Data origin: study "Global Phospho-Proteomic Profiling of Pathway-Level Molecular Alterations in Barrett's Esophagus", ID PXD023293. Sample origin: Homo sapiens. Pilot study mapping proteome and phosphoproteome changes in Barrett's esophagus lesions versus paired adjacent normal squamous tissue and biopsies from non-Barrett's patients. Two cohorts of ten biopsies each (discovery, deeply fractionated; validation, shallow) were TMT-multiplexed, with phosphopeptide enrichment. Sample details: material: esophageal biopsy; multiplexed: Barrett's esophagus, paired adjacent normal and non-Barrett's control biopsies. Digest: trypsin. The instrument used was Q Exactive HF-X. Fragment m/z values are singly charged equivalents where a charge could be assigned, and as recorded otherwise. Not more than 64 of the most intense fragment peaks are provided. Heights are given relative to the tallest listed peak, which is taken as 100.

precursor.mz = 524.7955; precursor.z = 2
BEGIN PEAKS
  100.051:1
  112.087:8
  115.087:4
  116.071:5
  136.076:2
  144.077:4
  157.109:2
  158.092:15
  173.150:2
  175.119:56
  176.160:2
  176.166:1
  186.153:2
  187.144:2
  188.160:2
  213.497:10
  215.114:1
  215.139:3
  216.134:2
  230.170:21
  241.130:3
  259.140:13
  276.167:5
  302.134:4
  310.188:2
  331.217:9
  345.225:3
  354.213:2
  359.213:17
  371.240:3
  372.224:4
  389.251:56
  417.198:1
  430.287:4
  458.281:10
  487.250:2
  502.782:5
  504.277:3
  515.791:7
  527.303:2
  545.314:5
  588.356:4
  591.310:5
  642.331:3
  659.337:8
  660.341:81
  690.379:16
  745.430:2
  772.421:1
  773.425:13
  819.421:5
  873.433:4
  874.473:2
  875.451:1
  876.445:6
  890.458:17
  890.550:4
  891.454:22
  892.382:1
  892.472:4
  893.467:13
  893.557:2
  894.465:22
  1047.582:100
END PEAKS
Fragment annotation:
660.341: b4
175.119: y1
389.251: y3
230.170: intact tag
359.213: b1
690.379: y6
158.092: y1-NH3
259.140: y2-NH3
773.425: b5
458.281: b2
331.217: a1
112.087: imm. R-NH3
515.791: precursor-H2O++
545.314: b3
591.310: y5
276.167: y2
430.287: a2
372.224: y3-NH3
302.134: int. VSD
504.277: y4
215.139: int. LT
371.240: y3-H2O
642.331: b4-H2O
527.303: b3-H2O
487.250: y4-NH3
745.430: a5
874.473: b6
187.144: int. LT-CO
157.109: y1-H2O
417.198: int. SDLT
Likeliest peptide: [TMT6plex]-EVSDLTR (prob. 99%)
Modified residues: a TMT 6/10/11-plex tag on the N-terminus | Molecular formula: C41[13C]4H78N11[15N]O16 | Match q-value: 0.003 | Protein's organism: Homo sapiens | Residues the ladder does not order: none